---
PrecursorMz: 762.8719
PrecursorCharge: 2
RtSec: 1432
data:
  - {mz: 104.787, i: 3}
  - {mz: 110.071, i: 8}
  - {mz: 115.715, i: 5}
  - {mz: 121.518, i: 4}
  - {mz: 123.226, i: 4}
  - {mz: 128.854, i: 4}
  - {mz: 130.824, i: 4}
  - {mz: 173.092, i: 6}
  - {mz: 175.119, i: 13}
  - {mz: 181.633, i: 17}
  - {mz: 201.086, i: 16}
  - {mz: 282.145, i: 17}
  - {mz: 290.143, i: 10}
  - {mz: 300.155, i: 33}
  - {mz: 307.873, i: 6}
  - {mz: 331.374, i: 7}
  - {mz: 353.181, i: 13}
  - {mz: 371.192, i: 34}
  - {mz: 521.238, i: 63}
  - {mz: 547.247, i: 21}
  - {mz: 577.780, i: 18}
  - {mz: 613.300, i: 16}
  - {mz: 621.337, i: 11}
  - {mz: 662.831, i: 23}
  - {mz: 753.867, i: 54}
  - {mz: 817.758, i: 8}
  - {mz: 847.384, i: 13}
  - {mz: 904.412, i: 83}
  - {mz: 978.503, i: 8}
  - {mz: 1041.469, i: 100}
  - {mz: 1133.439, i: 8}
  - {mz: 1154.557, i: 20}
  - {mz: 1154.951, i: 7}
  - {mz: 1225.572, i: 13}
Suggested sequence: EAVAIHGGKDQEDR
Probability: 0.99
Runners-up: none close
PTMs: none
Theoretical neutral mass: 1523.7328 Da
Error: -2.4 ppm
Explained intensity: 87%
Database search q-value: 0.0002
Neutral mass: 1523.729 Da
Termini: one end was not made by the enzyme
Stretches of unproven order: E1-A2, G8-D10, Q11-E12
Annotation: {"y1": 175.119, "y2": 290.143, "y4": 547.247, "y7": 847.384, "y8": 904.412, "y9": 1041.469, "y9(2+)": 521.238, "y10": 1154.557, "y10(2+)": 577.780, "y11(2+)": 613.300, "y12(2+)": 662.831, "b2": 201.086, "b3": 300.155, "b4": 371.192, "b6": 621.337, "b10": 978.503, "b3-18": 282.145, "b4-18": 353.181, "a2": 173.092, "prec-18(2+)": 753.867, "imm(H)": 110.071}

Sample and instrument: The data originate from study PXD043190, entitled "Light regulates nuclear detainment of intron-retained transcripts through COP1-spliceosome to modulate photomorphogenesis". The biological source of the sample is Arabidopsis thaliana. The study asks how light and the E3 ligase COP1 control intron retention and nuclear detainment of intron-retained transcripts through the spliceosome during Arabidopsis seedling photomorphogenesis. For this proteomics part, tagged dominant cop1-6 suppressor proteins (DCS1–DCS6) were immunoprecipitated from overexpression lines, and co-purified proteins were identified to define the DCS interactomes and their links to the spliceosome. Sample details: genotype: DCS2 overexpression (YFP tag); treatment: immunoprecipitation bait DCS2 (YFP tag). Digest: trypsin. MS instrument: Orbitrap Fusion | fragmentation: HCD.